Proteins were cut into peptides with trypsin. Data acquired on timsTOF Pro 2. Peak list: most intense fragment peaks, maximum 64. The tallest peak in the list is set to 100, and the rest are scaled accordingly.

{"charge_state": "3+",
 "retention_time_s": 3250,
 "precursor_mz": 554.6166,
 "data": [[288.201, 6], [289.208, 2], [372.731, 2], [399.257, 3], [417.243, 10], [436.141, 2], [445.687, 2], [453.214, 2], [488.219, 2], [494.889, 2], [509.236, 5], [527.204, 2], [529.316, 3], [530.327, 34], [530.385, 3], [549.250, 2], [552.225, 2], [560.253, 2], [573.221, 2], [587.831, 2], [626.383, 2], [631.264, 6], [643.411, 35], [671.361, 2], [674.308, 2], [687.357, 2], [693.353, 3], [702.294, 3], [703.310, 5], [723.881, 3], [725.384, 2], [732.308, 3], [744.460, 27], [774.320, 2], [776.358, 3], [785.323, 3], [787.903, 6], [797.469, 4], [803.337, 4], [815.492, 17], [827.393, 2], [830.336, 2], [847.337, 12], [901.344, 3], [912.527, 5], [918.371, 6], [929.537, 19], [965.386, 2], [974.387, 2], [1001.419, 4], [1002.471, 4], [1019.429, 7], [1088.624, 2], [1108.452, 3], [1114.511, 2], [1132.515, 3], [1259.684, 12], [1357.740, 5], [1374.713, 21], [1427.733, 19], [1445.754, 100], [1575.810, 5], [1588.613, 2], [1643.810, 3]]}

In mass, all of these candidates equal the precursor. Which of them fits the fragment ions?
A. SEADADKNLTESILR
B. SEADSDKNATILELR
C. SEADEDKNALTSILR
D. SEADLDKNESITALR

Answer: B
b and y ions matched: 5 for A, 17 for B, 5 for C and 6 for D.

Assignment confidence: firm
Explained peaks:
288.201	y2
372.731	y6²⁺
399.257	int. ATIL
417.243	y3
529.316	y9²⁺
530.327	y4
626.383	y5-NH3
643.411	y5
744.460	y6
787.903	y14²⁺
815.492	y7
847.337	b8
901.344	b9-NH3
918.371	b9
929.537	y8
1001.419	b10-H2O
1019.429	b10
1114.511	b11-H2O
1132.515	b11
1259.684	y11
1374.713	y12
1427.733	y13-H2O
1445.754	y13